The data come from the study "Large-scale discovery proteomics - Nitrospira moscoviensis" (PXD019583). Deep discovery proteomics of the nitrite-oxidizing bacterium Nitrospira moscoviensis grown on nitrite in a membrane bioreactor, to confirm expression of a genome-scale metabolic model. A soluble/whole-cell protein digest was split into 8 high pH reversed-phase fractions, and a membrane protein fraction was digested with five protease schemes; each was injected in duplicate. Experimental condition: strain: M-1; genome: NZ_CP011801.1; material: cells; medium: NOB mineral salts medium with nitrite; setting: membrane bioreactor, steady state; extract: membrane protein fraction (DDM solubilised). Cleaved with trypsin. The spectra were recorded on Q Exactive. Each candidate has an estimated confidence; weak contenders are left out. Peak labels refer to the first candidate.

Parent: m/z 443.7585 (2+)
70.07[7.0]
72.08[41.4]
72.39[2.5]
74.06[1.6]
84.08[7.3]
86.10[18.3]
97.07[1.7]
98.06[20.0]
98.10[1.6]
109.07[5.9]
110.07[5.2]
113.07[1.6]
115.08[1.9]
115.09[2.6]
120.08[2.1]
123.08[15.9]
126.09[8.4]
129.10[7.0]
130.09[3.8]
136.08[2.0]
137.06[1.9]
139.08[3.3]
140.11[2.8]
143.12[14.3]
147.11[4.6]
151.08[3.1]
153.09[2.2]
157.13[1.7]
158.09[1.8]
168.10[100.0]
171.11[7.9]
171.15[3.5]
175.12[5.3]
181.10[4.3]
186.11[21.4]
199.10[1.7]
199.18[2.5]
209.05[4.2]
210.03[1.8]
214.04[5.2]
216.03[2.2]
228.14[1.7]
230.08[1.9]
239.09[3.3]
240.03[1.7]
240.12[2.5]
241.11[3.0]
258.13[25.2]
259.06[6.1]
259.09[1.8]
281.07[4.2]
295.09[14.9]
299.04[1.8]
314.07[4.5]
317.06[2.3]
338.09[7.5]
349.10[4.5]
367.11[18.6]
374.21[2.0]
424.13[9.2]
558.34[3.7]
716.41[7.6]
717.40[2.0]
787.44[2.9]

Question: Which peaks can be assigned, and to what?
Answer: y1 +R at 175.12 | y3 +QA at 374.21 | y5 +LA at 558.34 | y7 +GT at 716.41 | y8 +A at 787.44 | b2 +VA at 171.11 | b3 +G at 228.14 | y1-NH3 at 158.09 | a2 at 143.12 | Imm-V at 72.08 | Imm-T at 74.06 | Imm-L/I at 86.10

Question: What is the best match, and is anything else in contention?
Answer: VAGTLAQAR (99%)

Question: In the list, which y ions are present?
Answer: y1, y3, y5, y7 and y8.